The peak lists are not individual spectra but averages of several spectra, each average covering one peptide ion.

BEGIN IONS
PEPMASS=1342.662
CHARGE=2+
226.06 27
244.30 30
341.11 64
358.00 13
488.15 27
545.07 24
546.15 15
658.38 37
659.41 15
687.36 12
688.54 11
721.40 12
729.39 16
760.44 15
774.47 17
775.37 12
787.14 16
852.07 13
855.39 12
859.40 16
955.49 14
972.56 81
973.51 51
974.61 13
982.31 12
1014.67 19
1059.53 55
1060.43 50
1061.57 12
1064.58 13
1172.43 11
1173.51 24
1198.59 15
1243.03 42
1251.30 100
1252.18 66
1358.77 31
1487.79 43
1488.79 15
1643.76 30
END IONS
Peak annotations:
  244.30 y2 +PK
  687.36 y6
  774.47 y7 +S
  972.56 y9 +PT
  1059.53 y10 +S
  729.39 b7
  1198.59 b12
  955.49 y9-17
  1014.67 a10
  973.51 y9 M+1
Top hit: AIPQDFGIEAGVEGQLSPTSSQNNPK
Certainty: 90%
Elemental formula: C115H182N32O42; Calculated mass: 2683.3089 Da; Explained intensity: 28%; Protein match: Fe(3+) dicitrate transport protein FecA (fecA, P13036); Protein's organism: Escherichia coli

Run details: The material is from Escherichia coli. Ion dissociation was performed by HCD. Fragment tolerance: 0.5 m/z.